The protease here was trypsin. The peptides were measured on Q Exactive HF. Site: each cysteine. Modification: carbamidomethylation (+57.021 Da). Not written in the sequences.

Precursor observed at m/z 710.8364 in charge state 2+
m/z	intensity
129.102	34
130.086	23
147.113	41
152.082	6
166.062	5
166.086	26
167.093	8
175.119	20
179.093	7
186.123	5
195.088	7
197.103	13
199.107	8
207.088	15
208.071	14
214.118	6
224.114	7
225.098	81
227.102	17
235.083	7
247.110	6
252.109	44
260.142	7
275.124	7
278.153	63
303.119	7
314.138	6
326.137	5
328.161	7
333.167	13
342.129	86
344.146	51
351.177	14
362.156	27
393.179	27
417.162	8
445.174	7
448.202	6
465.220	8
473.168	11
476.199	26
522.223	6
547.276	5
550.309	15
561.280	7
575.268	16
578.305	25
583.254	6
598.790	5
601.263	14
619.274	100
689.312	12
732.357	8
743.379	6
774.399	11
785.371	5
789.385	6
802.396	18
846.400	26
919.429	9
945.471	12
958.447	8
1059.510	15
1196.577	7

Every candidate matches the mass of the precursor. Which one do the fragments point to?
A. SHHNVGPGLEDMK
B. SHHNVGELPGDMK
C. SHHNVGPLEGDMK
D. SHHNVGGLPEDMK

Select D (SHHNVGGLPEDMK). b and y ions matched: 14 for A, 13 for B, 13 for C and 18 for D.

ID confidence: very high
Ion assignments: 147.113 (y1), 278.153 (y2), 393.179 (y3), 522.223 (y4), 619.274 (y5), 732.357 (y6), 789.385 (y7), 846.400 (y8), 945.471 (y9), 1059.510 (y10), 1196.577 (y11), 598.790 (y11^2), 225.098 (b2), 362.156 (b3), 476.199 (b4), 575.268 (b5), 689.312 (b7), 802.396 (b8), 129.102 (y1-H2O), 130.086 (y1-NH3), 260.142 (y2-H2O), 601.263 (y5-H2O), 207.088 (b2-H2O), 344.146 (b3-H2O), 785.371 (b8-NH3), 197.103 (a2), 448.202 (a4), 547.276 (a5), 774.399 (a8), 186.123 (int NV-CO), 199.107 (int PE-CO), 214.118 (int NV), 224.114 (int HN-CO), 227.102 (int PE), 252.109 (int HN), 275.124 (int HH), 328.161 (int NVGG), 342.129 (int PED), 351.177 (int HNV), 473.168 (int PEDM)